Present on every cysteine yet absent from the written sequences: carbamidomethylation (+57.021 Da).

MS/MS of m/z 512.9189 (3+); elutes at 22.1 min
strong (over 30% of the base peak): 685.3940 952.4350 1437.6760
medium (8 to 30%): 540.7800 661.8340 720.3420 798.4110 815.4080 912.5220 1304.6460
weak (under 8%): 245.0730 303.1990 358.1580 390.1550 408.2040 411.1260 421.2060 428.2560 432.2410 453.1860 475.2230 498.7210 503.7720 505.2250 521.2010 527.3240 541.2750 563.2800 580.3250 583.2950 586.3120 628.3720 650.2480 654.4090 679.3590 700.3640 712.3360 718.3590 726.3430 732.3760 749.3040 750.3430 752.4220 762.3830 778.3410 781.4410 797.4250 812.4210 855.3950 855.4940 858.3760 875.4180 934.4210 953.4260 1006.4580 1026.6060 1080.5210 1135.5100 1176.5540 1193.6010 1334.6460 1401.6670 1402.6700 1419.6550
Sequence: VDELKPEYMEVGK
Probability correct: 99%
Modifications: none | Calculated mass: 1535.7541 Da | Error: -12.5 ppm | Matched intensity: 51% | Bond coverage: 10 of 12 | From protein: Guanine nucleotide-binding protein subunit beta-like protein (PDIGIT_LOCUS3301, A0A9W4U5K9) | Residues: 267-279 | Species: Periconia digitata
Ions assigned: y12+ at 1437.6760, y8+ at 952.4350, y11-H2O+ at 1304.6460, y11++ at 661.8340, y5+ at 563.2800, y6+ at 726.3430, y12-H2O+ at 1419.6550, y3+ at 303.1990, y9+ at 1080.5210, y4+ at 432.2410, int DEL at 358.1580, y7+ at 855.3950, y8-H2O+ at 934.4210, int PEYM at 521.2010, int DE at 245.0730, y10+ at 1193.6010

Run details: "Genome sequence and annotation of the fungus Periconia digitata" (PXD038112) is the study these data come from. organism=Periconia digitata. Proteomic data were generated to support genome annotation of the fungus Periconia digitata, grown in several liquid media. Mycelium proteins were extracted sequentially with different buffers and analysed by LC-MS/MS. Experimental condition: strain: Y3 (CNCM I-4278); material: mycelium. Cleavage enzyme: trypsin. Data acquired on timsTOF Pro.